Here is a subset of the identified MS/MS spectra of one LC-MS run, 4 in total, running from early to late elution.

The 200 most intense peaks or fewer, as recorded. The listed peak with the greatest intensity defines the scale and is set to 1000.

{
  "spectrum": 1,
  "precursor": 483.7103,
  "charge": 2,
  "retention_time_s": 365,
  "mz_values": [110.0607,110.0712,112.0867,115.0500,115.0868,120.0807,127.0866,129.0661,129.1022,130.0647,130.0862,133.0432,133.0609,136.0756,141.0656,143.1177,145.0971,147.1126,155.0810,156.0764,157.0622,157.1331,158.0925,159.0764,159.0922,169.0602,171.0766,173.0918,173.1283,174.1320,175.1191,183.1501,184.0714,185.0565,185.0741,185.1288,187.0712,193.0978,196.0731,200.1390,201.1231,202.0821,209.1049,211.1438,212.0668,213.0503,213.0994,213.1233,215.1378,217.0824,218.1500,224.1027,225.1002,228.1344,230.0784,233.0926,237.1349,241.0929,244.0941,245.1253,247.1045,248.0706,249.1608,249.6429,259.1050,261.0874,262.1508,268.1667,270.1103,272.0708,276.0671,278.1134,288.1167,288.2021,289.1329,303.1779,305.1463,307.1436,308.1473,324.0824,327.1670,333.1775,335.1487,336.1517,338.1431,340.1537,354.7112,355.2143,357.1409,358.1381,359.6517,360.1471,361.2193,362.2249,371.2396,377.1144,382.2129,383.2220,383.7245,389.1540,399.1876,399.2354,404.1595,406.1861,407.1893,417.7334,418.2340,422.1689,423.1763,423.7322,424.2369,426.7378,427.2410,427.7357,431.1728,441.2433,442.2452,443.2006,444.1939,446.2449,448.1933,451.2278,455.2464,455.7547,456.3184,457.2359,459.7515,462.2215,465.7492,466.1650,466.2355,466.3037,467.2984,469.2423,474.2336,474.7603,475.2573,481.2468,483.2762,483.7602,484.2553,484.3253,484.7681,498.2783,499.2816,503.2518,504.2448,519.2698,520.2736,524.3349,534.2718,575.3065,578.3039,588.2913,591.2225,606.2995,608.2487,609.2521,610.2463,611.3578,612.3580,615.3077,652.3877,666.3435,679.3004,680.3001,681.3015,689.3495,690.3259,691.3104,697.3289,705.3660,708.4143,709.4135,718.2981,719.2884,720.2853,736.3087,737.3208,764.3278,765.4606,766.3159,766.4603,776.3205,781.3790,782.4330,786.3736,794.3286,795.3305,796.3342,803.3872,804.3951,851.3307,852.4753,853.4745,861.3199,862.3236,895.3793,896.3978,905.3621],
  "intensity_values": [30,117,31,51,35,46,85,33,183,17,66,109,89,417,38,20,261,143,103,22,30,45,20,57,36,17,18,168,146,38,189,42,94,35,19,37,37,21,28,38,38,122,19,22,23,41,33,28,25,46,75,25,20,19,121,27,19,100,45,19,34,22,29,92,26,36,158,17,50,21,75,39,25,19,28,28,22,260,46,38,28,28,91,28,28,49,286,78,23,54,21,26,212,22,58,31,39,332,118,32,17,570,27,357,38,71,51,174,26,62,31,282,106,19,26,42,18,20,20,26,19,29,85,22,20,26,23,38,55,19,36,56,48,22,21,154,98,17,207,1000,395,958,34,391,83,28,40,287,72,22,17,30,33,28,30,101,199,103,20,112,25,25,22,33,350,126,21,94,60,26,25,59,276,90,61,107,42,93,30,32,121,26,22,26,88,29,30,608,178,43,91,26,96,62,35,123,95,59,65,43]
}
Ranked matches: {"ATDC[+57.0215]LAC[+57.0215]R": "99%"}
Molecular formula: C36H63N13O14S2
Theoretical neutral mass: 965.4059 Da
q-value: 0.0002
What each peak is: y1 (175.1191) | y2 (335.1487) | y3 (406.1861) | y4 (519.2698) | y5 (679.3004) | y5 2+ (340.1537) | y6 (794.3286) | y7 (895.3793) | y7 2+ (448.1933) | b2 (173.0918) | b3 (288.1167) | y1-NH3 (158.0925) | y6-H2O (776.3205) | b2-H2O (155.0810) | b3-H2O (270.1103) | a2 (145.0971) | int TDC[+57.0215] (377.1144) | R-NH3 immonium (112.0867) | C(cam) immonium (133.0432) | y2 iso1 (336.1517) | y3 iso1 (407.1893) | y4 iso1 (520.2736) | y5 iso1 (680.3001) | y5 iso2 (681.3015) | y6 iso1 (795.3305) | y6 iso2 (796.3342)
Probably mixed in: GGSGPLHVSR (2+), giving b2 (115.0500) | b3 (202.0821) | b4 (259.1050) | y2 (262.1508) | y3 (361.2193) | b6 (469.2423) | y4 (498.2783) | b7 (606.2995) | y5 (611.3578) | b8 (705.3660) | y6 (708.4143)

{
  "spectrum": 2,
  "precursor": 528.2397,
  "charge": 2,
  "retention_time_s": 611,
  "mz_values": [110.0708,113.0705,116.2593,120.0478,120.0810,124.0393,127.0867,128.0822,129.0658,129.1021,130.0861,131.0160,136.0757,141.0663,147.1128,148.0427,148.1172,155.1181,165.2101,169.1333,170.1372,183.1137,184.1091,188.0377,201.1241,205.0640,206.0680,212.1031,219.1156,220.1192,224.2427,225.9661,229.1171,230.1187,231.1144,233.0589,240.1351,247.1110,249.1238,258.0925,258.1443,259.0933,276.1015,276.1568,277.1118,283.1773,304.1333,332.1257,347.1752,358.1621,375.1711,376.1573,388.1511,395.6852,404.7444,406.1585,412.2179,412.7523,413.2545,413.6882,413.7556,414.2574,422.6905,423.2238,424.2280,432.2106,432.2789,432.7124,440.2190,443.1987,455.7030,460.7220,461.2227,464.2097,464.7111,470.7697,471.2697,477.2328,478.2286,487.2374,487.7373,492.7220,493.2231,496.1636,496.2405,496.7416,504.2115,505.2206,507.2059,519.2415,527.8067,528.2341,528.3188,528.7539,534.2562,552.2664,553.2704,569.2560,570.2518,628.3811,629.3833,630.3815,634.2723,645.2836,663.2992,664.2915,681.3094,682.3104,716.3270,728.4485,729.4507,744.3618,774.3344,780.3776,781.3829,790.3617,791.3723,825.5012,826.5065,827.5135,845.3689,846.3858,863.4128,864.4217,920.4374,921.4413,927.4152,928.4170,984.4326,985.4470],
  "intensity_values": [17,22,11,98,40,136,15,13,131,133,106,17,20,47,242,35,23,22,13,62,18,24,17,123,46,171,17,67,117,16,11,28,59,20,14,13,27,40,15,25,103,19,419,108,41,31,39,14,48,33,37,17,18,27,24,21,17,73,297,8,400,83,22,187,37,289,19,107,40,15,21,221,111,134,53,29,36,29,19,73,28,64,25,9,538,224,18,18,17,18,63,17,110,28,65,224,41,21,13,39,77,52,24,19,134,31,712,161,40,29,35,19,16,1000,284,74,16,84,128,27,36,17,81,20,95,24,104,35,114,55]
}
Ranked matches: {"AGM[+15.9949]VEEFEK": "99%"}
Molecular formula: C45H70N10O17S
Theoretical neutral mass: 1054.4641 Da
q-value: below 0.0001
What each peak is: y1 (147.1128) | y2 (276.1568) | y3 (423.2238) | y4 (552.2664) | y5 (681.3094) | y6 (780.3776) | y7 (927.4152) | y7 2+ (464.2097) | y8 (984.4326) | y8 2+ (492.7220) | b2 (129.0658) | b3 (276.1015) | b4 (375.1711) | b5 (504.2115) | y1-H2O (129.1021) | y1-NH3 (130.0861) | y2-H2O (258.1443) | y4-H2O (534.2562) | y5-H2O (663.2992) | y7-CH4SO (863.4128) | y7-CH4SO 2+ (432.2106) | y8-CH4SO (920.4374) | y8-CH4SO 2+ (460.7220) | b3-CH4SO (212.1031) | b3-H2O (258.0925) | b6-CH4SO (569.2560) | b7-CH4SO (716.3270) | b8-CH4SO (845.3689) | a4 (347.1752) | precursor-CH4SO 2+ (496.2405) | int VE-CO (201.1241) | int GM[+15.9949] (205.0640) | int M[+15.9949]V-CO (219.1156) | int VE (229.1171) | int M[+15.9949]V (247.1110) | int EE (259.0933) | int GM[+15.9949]V (304.1333) | int VEE (358.1621) | int EEF-H2O (388.1511) | int EEF (406.1585) | F immonium (120.0810) | y1 iso1 (148.1172) | int GM[+15.9949] iso1 (206.0680) | int M[+15.9949]V-CO iso1 (220.1192) | int VE iso1 (230.1187) | y3 iso1 (424.2280) | y7-CH4SO 2+ iso1 (432.7124) | y8-CH4SO 2+ iso1 (461.2227) | y7 2+ iso1 (464.7111) | y8 2+ iso1 (493.2231) | precursor-CH4SO 2+ iso1 (496.7416) | y4 iso1 (553.2704) | y5 iso1 (682.3104) | y6 iso1 (781.3829) | y7-CH4SO iso1 (864.4217) | y8-CH4SO iso1 (921.4413) | y7 iso1 (928.4170)

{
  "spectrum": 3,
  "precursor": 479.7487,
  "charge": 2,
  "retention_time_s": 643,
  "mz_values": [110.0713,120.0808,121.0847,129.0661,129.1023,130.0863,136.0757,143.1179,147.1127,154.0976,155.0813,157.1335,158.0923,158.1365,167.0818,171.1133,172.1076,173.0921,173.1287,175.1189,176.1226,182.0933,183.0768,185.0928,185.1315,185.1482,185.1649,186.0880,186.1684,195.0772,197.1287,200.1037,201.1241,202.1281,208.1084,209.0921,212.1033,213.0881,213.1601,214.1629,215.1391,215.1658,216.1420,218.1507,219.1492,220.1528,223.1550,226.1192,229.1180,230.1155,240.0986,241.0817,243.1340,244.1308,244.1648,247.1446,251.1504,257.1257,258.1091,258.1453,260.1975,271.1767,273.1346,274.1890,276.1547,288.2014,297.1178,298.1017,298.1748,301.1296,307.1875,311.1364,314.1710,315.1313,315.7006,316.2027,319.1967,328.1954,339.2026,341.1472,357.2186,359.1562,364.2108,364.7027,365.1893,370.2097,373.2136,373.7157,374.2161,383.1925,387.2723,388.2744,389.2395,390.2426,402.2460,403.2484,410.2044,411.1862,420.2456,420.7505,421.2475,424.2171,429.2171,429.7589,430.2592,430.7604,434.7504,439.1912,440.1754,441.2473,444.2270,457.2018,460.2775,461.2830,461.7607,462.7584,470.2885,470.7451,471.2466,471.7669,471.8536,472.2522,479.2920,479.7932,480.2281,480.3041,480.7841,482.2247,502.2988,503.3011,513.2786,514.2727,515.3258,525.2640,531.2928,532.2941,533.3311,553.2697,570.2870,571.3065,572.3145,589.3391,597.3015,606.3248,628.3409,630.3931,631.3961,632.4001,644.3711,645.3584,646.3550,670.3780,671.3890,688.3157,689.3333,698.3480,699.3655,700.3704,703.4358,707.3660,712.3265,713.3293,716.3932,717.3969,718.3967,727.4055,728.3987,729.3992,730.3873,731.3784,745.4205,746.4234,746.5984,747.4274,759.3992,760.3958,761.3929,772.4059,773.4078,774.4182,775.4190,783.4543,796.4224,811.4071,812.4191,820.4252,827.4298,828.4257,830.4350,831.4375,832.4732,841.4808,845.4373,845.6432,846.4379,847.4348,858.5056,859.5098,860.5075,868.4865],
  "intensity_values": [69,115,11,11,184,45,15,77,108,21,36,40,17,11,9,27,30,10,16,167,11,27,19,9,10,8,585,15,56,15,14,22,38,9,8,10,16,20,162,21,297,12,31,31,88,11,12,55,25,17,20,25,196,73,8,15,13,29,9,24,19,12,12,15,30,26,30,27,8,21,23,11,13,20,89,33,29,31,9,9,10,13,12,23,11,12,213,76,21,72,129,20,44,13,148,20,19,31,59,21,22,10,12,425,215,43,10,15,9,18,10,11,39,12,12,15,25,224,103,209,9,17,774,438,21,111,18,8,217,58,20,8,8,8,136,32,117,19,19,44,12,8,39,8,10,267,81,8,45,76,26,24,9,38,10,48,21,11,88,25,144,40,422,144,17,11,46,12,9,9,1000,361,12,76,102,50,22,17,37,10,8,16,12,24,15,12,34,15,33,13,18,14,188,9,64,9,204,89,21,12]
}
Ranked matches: {"QADLEGAVR": "90%"}
Molecular formula: C39H67N13O15
Theoretical neutral mass: 957.4880 Da
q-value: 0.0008
What each peak is: y1 (175.1189) | y2 (274.1890) | y4 (402.2460) | y5 (531.2928) | y6 (644.3711) | y7 (759.3992) | y8 (830.4350) | b2 (200.1037) | b3 (315.1313) | y1-NH3 (158.0923) | y3-NH3 (328.1954) | y5-H2O (513.2786) | y6-NH3 2+ (314.1710) | b2-H2O (182.0933) | b2-NH3 (183.0768) | b3-H2O (297.1178) | b3-NH3 (298.1017) | b4-H2O (410.2044) | b4-NH3 (411.1862) | a2 (172.1076) | precursor-H2O 2+ (470.7451) | y1 iso1 (176.1226) | y4 iso1 (403.2484) | precursor-H2O 2+ iso1 (471.2466) | y5 iso1 (532.2941) | y7 iso1 (760.3958) | y7 iso2 (761.3929) | y8 iso1 (831.4375)
Probably mixed in: LEANAALEK (2+), giving y1 (147.1127) | b2 (243.1340) | y2 (276.1547) | y3 (389.2395) | y4 (460.2775) | b6 (570.2870) | y6 (645.3584) | y7 (716.3932) | b8 (812.4191) | y8 (845.4373)

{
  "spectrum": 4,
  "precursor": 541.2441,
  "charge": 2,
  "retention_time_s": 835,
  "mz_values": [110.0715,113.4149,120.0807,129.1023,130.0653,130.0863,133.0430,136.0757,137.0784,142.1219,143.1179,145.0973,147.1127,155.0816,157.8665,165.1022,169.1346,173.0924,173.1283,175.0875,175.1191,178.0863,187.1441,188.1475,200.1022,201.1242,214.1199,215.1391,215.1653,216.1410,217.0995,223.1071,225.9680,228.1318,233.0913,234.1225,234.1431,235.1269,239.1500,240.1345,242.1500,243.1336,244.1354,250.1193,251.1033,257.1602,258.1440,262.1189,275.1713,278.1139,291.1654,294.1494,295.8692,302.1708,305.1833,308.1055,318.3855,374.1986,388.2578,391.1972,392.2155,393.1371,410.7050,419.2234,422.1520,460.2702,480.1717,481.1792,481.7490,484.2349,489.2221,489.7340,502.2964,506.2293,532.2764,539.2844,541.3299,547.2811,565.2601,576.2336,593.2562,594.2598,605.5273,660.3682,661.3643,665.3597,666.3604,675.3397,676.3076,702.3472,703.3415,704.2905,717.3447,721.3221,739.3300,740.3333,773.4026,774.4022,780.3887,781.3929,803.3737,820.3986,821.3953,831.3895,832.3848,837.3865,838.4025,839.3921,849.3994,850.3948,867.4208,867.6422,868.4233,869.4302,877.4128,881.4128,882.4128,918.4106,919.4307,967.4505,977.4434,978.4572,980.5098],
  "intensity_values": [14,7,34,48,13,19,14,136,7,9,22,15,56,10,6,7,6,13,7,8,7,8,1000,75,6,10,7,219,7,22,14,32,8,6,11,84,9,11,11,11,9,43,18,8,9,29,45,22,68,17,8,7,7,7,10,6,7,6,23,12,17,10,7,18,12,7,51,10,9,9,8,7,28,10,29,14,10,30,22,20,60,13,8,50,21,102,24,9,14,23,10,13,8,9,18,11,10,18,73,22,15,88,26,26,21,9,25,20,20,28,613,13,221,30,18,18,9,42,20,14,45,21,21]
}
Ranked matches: {"YSEYFTGSK": "90%"}
Molecular formula: C50H68N10O17
Theoretical neutral mass: 1080.4764 Da
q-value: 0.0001
What each peak is: y1 (147.1127) | y2 (234.1431) | y3 (291.1654) | y4 (392.2155) | y5 (539.2844) | y6 (702.3472) | y7 (831.3895) | y8 (918.4106) | b2 (251.1033) | y1-H2O (129.1023) | y1-NH3 (130.0863) | y4-H2O (374.1986) | b2-H2O (233.0913) | a2 (223.1071) | F immonium (120.0807) | Y immonium (136.0757) | Y immonium iso1 (137.0784)
Probably mixed in: NFC[+57.0215]LQNASK (2+), giving b2 (262.1189) | y3 (305.1833) | y4 (419.2234) | b3 (422.1520) | y5 (547.2811) | y6 (660.3682) | y7 (820.3986)

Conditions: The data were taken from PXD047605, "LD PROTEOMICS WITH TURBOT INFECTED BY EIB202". Sample source (organism): Scophthalmus maximus. Turbot were injected intraperitoneally with PBS, live Edwardsiella piscicida EIB202, or inactivated EIB202 to test how immune stimulation changes the liver lipid droplet proteome. Liver lipid droplets were isolated 48 hours after injection and analysed by label-free quantitative proteomics. Experimental condition: material: liver lipid droplets; time: 48 hours post-injection; treatment: PBS injection (control). Digestion protease: trypsin. Spectra were recorded on Q Exactive HF using HCD fragmentation.